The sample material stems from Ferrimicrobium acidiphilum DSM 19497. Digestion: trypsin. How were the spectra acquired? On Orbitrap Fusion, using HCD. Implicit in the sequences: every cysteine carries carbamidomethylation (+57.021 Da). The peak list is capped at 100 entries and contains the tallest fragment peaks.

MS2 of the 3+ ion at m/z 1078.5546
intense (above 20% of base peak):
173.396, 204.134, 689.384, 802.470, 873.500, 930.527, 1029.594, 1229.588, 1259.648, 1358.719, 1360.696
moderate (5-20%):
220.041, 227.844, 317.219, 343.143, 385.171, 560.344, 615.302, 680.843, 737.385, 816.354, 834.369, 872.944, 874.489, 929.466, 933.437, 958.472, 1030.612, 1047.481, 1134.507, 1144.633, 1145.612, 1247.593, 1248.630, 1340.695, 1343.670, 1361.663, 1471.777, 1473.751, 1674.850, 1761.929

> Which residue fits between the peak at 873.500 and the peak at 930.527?
Subtraction gives 57.027, which matches the residue mass of glycine (G) (57.021).

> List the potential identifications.
#1 CSISASEVVNSIILSDSIVDDVGAIEGSVIGK: 99%

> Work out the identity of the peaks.
204.134 (y2), 317.219 (y3), 560.344 (y6), 689.384 (y7), 802.470 (y8), 873.500 (y9), 930.527 (y10), 1029.594 (y11), 1144.633 (y12), 1259.648 (y13), 1358.719 (y14), 834.369 (b8), 933.437 (b9), 1047.481 (b10), 1134.507 (b11), 1247.593 (b12), 1360.696 (b13), 1473.751 (b14), 1340.695 (y14-H2O), 343.143 (b3-H2O), 816.354 (b8-H2O), 1229.588 (b12-H2O), 1343.670 (b13-NH3)